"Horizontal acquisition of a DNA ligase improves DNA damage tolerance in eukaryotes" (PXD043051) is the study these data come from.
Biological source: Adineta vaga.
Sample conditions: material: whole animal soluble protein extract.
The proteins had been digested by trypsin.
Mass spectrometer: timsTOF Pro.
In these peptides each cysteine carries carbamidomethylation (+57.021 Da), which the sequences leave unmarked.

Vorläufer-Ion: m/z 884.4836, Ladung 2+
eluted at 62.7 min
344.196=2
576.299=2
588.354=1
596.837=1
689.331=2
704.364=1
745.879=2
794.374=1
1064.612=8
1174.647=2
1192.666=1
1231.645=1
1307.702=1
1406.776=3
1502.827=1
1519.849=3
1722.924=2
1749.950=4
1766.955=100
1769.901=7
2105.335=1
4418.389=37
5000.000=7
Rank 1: FTIVDQPQHIDTILK 0.90
Modifications: none
Formula: C81H130N20O24
Calculated mass: 1766.9567 Da
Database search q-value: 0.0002
Residues whose order the peaks leave open: F1-T2, P7-K15
Labelled peaks: 344.196 -> b3-H2O | 576.299 -> b5 | 596.837 -> y10++ | 689.331 -> b12-H2O++ | 704.364 -> b6 | 745.879 -> b13-H2O++ | 1064.612 -> y9 | 1174.647 -> y10-H2O | 1192.666 -> y10 | 1307.702 -> y11 | 1406.776 -> y12 | 1502.827 -> y13-NH3 | 1519.849 -> y13